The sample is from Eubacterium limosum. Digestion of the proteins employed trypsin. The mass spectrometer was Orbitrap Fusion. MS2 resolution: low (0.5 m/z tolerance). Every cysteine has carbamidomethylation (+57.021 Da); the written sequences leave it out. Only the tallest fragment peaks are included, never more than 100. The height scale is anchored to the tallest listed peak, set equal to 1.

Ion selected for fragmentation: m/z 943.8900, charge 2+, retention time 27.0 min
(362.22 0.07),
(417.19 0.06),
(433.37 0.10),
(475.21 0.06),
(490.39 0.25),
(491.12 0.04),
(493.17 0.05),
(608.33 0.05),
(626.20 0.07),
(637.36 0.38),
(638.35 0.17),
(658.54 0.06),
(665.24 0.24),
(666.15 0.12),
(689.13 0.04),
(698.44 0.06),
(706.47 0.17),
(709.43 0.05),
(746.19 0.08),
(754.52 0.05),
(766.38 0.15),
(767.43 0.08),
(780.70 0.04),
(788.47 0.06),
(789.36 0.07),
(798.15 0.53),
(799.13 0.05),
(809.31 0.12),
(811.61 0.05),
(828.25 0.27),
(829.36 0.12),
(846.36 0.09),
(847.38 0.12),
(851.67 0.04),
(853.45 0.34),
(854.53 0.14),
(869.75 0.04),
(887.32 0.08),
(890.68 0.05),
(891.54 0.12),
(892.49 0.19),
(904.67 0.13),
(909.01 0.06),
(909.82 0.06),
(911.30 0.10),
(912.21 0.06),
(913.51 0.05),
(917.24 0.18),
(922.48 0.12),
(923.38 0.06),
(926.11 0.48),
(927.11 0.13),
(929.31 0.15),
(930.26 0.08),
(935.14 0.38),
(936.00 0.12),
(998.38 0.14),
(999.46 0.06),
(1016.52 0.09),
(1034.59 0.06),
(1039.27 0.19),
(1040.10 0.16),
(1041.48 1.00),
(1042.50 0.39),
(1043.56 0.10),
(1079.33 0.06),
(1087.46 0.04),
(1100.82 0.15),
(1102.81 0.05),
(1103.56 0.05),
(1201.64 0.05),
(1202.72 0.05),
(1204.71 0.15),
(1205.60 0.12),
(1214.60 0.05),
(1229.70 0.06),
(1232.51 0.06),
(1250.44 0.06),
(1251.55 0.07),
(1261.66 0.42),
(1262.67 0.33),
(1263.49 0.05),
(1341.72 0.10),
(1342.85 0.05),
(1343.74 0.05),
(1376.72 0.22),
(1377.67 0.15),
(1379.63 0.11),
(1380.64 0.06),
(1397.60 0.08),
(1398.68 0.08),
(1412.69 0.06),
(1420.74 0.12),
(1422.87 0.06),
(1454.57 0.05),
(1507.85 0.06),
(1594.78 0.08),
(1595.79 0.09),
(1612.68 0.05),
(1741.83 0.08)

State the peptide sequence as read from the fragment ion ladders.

Taking the precursor at m/z 943.8900 with its charge of 2+, we get a neutral mass of 1885.765 Da.

Stepping through the y ions from the C-terminus, beginning from water plus a proton (19.018):
y(n) 433.37: +414.35 = unidentified residues
y(n) 490.39: +57.02 = G
y(n) 637.36: +146.97 = F
y(n) 766.38: +129.02 = E
y(n) 853.45: +87.07 = S
y(n) 1041.48: +188.03 = tentatively G + M, or S + T, order unknown
y(n) 1204.71: +163.23 = Y
y(n) 1261.66: +56.95 = G
y(n) 1376.72: +115.06 = D
y(n) 1507.85: +131.13 = M
y(n) 1594.78: +86.93 = S
Taking the last y ion from MH+ leaves 291.99 = tentatively E + Y, order unknown

Beginning at a proton (1.007), read the b ions from the N-terminus:
b(n) 626.20: +625.19 = unidentified residues
b(n) 846.36: +220.16 = tentatively G + Y, order unknown
b(n) 1034.59: +188.23 = tentatively G + M, or S + T, order unknown
b(n) 1250.44: +215.85 = tentatively D + T, or E + S, order unknown
b(n) 1397.60: +147.16 = F
b(n) 1454.57: +56.97 = G
b(n) 1612.68: +158.11 = tentatively A + S, or G + T, order unknown
Gap between the last b ion and the whole peptide (MH+, less water): 256.08 = a mass that would fit K/Q + K/Q

These steps get as far as <gap 291.99>SMDGY<gap 188.23>SEFG<gap 158.11><gap 256.08>, leaving the gaps open.

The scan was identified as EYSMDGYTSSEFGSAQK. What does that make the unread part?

EY accounts for the 291.99 gap (calc. 292.106).
TS accounts for the 188.23 gap (calc. 188.080).
SA accounts for the 158.11 gap (calc. 158.069).
QK accounts for the 256.08 gap (calc. 256.154).
Whole peptide: calculated 1885.768 Da, measured 1885.765.

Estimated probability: 99%
Matched peaks: 362.22 -> b3-H2O; 433.37 -> y4; 490.39 -> y5; 493.17 -> b4-H2O; 608.33 -> b5-H2O; 626.20 -> b5; 637.36 -> y6; 638.35 -> y6+i; 665.24 -> b6-H2O; 666.15 -> b6-H2O+i; 754.52 -> y14(2+); 766.38 -> y7; 767.43 -> y7+i; 798.15 -> y15(2+); 828.25 -> b7-H2O; 829.36 -> b7-H2O+i; 846.36 -> b7; 853.45 -> y8; 854.53 -> y8+i; 922.48 -> y9-H2O; 929.31 -> b8-H2O; 930.26 -> b8-H2O+i; 935.14 -> parent-H2O(2+); 1016.52 -> b9-H2O; 1034.59 -> b9; 1041.48 -> y10; 1042.50 -> y10+i; 1103.56 -> b10-H2O; 1204.71 -> y11; 1205.60 -> y11+i; 1232.51 -> b11-H2O; 1250.44 -> b11; 1261.66 -> y12; 1262.67 -> y12+i; 1376.72 -> y13; 1377.67 -> y13+i; 1379.63 -> b12-H2O; 1380.64 -> b12-H2O+i; 1397.60 -> b12; 1398.68 -> b12+i; 1454.57 -> b13; 1507.85 -> y14; 1594.78 -> y15; 1612.68 -> b15